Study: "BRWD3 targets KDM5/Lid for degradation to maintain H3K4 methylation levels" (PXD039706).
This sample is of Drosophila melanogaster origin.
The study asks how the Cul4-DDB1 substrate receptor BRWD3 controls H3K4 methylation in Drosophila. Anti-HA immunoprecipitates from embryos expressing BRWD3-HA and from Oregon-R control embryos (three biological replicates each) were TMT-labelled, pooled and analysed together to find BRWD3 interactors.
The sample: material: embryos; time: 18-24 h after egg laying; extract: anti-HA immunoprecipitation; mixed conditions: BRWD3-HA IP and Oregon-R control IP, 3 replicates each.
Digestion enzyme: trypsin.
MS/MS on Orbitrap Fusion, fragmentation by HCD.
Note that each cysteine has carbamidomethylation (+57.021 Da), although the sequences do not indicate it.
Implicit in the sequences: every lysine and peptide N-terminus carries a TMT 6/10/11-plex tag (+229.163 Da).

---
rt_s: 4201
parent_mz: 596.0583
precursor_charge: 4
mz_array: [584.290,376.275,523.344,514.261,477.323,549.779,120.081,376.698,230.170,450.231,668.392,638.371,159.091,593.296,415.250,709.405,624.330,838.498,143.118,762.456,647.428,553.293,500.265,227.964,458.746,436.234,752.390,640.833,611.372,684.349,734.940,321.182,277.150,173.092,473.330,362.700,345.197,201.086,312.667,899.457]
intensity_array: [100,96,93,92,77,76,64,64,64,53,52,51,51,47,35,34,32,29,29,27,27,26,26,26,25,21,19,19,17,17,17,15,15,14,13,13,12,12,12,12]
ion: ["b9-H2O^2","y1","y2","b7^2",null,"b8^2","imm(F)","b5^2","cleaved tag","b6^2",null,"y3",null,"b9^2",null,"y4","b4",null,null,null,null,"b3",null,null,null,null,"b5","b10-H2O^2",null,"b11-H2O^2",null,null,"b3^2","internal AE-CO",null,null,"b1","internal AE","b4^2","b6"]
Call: DAHAQFQASLSSAEADFK 99%
Mods: only the fixed ones
Formula: C99[13C]8H163N25[15N]2O34
Calculated monoisotopic mass: 2380.2065 Da
Precursor error: -1.0 ppm
Explained intensity: 67%
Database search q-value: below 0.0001
Measured neutral mass: 2380.204 Da